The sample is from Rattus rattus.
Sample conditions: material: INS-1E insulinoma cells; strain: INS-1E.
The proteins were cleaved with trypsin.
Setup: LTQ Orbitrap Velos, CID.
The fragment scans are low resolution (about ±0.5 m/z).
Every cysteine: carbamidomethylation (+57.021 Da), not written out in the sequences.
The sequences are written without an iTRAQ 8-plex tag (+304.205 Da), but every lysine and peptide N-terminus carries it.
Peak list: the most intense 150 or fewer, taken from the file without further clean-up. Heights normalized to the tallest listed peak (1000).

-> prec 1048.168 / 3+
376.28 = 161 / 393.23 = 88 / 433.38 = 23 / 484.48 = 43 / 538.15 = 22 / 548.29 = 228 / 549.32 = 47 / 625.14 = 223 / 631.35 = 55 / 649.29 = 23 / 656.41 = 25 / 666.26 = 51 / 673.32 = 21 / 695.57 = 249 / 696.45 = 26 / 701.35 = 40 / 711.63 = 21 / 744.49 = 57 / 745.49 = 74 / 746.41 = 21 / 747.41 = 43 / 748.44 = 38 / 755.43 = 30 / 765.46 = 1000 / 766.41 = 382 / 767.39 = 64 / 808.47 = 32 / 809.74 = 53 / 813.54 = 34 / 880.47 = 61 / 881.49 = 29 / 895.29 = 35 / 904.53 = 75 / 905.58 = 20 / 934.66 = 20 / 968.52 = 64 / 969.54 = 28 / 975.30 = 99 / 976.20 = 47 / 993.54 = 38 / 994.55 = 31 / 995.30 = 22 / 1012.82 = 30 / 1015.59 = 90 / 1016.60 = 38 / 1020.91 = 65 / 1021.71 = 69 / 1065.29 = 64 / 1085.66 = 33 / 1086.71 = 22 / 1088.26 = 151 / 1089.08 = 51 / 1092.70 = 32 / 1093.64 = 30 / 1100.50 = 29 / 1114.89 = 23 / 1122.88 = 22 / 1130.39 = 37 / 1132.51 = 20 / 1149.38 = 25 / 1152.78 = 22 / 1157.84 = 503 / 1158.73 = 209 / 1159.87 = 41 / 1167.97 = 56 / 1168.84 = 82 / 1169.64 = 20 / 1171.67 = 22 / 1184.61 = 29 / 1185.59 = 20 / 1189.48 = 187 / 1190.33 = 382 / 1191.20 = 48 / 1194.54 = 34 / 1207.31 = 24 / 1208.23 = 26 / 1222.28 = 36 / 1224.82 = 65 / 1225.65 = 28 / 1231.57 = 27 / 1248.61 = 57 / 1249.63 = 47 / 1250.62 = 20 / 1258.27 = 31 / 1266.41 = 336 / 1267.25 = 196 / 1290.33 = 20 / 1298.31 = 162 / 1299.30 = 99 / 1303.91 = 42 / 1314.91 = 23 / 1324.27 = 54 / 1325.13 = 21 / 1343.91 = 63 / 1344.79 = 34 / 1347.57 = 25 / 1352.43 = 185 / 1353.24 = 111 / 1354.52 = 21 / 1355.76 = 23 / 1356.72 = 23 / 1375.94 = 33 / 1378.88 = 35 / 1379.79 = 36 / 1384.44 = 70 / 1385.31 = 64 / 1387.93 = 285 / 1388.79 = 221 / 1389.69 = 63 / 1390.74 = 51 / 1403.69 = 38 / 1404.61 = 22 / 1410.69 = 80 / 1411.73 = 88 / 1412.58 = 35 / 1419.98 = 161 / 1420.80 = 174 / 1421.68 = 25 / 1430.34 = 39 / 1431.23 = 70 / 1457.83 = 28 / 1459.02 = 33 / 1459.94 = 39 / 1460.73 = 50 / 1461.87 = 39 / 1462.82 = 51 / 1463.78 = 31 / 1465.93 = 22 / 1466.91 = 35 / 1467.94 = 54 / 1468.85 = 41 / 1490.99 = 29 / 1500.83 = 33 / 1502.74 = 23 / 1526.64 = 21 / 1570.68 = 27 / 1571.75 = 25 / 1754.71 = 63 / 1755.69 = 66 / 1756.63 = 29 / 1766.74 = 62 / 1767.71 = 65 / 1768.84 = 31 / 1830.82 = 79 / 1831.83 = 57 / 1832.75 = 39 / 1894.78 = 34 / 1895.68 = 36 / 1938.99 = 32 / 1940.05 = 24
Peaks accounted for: 765.46: y6, 766.41: y6 iso1, 695.57: b4, 548.29: b3, 625.14: y10++, 1189.48: b19++, 1420.80: y12, 1298.31: y22++, 376.28: b1 or y2-NH3, 1088.26: y19++, 975.30: y17++, 1411.73: b10, 393.23: y2, 968.52: b6, 880.47: y7, 549.32: b3 iso1, 747.41: y6-H2O, 993.54: y8, 1412.58: b10 iso1, 1194.54: b8, 808.47: b5, 1092.70: y9, 994.55: y8 iso1, 969.54: b6 iso1, 696.45: b4 iso1, 1421.68: y12 iso1, 1355.76: y23++, 433.38: b2
ID: AGDM[+15.9949]ICPECGLVVGDRVIDVGSEW[+31.9898]R
Reliability: 85%
PTMs: oxidation on M4 and dioxidation on W24; Formula: C124[13C]7H212N37[15N]O45S3; Bond coverage: 14 of 24; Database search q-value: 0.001; Stretches of unproven order: A1-G2, P7-E8, C9-G10, L11-V13, G14-D15, V20-E23, W24-R25